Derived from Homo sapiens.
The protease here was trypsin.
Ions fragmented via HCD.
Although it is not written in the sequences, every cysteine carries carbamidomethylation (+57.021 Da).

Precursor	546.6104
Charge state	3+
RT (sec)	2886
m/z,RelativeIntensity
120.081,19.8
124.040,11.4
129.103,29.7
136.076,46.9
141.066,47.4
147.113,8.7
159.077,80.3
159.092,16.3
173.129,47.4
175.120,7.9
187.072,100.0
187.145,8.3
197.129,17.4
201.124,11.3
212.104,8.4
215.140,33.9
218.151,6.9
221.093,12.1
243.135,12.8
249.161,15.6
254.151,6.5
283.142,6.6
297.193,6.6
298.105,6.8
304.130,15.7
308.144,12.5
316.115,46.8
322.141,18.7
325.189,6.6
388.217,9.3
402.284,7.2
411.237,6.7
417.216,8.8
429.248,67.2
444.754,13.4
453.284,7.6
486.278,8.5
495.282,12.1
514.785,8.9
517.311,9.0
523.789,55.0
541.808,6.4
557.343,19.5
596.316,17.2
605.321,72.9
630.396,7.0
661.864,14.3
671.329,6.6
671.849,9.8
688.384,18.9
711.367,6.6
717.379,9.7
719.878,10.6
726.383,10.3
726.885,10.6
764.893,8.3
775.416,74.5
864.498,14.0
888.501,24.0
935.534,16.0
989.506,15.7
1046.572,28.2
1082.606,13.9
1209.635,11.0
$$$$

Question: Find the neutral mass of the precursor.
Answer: That works out to 1636.809 Da: (m/z − 1.00728) × 3.

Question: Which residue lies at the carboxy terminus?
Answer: The residue is lysine (K).

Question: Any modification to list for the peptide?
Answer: No.

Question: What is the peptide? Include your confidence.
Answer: GEEIYGTISMKPNAK
Confidence: 0.99
Other possibilities: none in contention

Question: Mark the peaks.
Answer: y1-H2O at 129.103; imm Y at 136.076; y1 at 147.113; a2 at 159.077; b2 at 187.072; TI-CO internal at 187.145; TI-H2O internal at 197.129; y2-NH3 at 201.124; PN internal at 212.104; TI internal at 215.140; y2 at 218.151; YG internal at 221.093; EI internal at 243.135; PNA internal at 283.142; b3-H2O at 298.105; YGT-H2O internal at 304.130; b3 at 316.115; YGT internal at 322.141; y4-H2O at 411.237; y4 at 429.248; y8++ at 444.754; y9++ at 495.282; y10-H2O++ at 514.785; y10++ at 523.789; y5 at 557.343; y11-H2O++ at 596.316; y11++ at 605.321; y12++ at 661.864; y6 at 688.384; y13-H2O++ at 717.379; y13++ at 726.383; y13++ iso1 at 726.885; y7 at 775.416; y8 at 888.501; y10 at 1046.572; y11 at 1209.635

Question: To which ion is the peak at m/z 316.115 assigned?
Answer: m/z 316.115 corresponds to b3, i.e. the first 3 residues (GEE), charge 1+.

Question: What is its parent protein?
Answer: Protein arginine N-methyltransferase 8 (PRMT8, Q9NR22), residues 351 to 365.

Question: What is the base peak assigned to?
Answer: The annotation at m/z 187.072 is b2, which stands for the first 2 residues (GE), charge 1+.

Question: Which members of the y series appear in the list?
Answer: y1, y2, y4, y5, y6, y7, y8, y9, y10, y11, y12 and y13.